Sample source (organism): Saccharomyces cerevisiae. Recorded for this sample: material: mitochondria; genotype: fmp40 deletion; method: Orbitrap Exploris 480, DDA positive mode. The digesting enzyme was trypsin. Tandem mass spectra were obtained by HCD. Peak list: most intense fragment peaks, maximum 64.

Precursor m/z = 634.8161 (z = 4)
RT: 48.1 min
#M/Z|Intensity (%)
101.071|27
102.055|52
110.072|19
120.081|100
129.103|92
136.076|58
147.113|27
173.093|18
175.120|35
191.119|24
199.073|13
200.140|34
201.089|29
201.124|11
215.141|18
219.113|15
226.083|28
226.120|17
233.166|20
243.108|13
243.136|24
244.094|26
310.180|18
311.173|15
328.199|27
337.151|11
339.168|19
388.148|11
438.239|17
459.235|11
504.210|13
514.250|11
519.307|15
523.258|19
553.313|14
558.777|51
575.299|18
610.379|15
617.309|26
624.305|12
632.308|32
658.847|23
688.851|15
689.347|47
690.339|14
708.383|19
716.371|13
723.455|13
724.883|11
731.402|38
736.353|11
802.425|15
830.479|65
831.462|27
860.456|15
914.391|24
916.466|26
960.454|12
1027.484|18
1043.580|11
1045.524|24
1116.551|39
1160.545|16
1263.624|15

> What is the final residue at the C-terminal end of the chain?
That is lysine (K).

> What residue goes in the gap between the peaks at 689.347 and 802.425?
Measured gap 113.078 versus residue mass 113.084: a match to leucine or isoleucine (L/I).

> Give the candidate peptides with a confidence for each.
AKQPQYDEAELFAENINHGAYK
Estimated confidence: fairly confident

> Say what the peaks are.
101.071 -> immonium Q | 102.055 -> immonium E | 110.072 -> immonium H | 120.081 -> immonium F | 129.103 -> y1-18 | 136.076 -> immonium Y | 147.113 -> y1 | 173.093 -> int. EA-28 | 191.119 -> int. FA-28 | 200.140 -> b2 | 201.089 -> int. EA | 215.141 -> int. EL-28 | 219.113 -> int. FA | 226.083 -> int. EN-18 | 226.120 -> int. QP | 243.136 -> int. EL | 244.094 -> int. EN | 310.180 -> y2 | 311.173 -> b3-17 | 328.199 -> b3 | 438.239 -> y4 | 504.210 -> int. PQYD | 514.250 -> y9-18(2+) | 523.258 -> y9(2+) | 553.313 -> b5 | 558.777 -> y10(2+) | 575.299 -> y5 | 632.308 -> y11(2+) | 688.851 -> y12(2+) | 689.347 -> y6 | 716.371 -> b6 | 802.425 -> y7 | 916.466 -> y8 | 960.454 -> b8 | 1027.484 -> y9-18 | 1045.524 -> y9 | 1116.551 -> y10 | 1160.545 -> b10 | 1263.624 -> y11

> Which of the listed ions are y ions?
y1, y2, y4, y5, y6, y7, y8, y9, y10, y11 and y12.

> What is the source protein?
Protein FMP25, mitochondrial (FMP25, Q08023), residues 26 to 47.